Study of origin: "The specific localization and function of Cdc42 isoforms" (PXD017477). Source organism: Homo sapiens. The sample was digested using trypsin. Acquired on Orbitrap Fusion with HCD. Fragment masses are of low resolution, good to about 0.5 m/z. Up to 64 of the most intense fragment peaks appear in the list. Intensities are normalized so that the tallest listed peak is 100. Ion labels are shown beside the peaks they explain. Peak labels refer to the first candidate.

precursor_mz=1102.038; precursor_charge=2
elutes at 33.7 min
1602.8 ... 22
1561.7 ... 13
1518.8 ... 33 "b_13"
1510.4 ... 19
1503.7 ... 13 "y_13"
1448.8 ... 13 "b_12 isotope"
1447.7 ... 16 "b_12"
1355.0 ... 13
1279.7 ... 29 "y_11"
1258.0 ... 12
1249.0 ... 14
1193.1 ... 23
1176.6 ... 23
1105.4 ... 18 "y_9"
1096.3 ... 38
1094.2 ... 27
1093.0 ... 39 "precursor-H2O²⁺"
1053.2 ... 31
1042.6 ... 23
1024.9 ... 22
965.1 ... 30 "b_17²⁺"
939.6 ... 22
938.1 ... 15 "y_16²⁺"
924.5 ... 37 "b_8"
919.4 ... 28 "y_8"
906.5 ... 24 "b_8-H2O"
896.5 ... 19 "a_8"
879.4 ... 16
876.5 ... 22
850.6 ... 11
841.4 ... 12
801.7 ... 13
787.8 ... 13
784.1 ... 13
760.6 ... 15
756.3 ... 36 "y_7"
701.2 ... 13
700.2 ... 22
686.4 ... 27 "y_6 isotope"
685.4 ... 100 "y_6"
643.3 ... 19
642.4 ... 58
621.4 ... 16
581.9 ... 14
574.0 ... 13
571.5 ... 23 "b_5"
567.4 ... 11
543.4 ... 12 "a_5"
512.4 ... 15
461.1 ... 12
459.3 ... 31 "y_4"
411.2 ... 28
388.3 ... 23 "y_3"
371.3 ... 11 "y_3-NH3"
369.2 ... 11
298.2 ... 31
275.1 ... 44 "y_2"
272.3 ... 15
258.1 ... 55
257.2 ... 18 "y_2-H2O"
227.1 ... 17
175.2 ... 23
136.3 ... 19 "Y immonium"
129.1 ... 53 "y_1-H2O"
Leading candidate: AEKELESHSSWYAPEALQK
Match confidence: confident, 99%
PTMs: none | Formula: C98H147N25O33 | Backbone bonds with an ion: 11 of 18 | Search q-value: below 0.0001 | Source protein: Stromal interaction molecule 1 (STIM1, Q13586) | Location: 331-349 | Species: Homo sapiens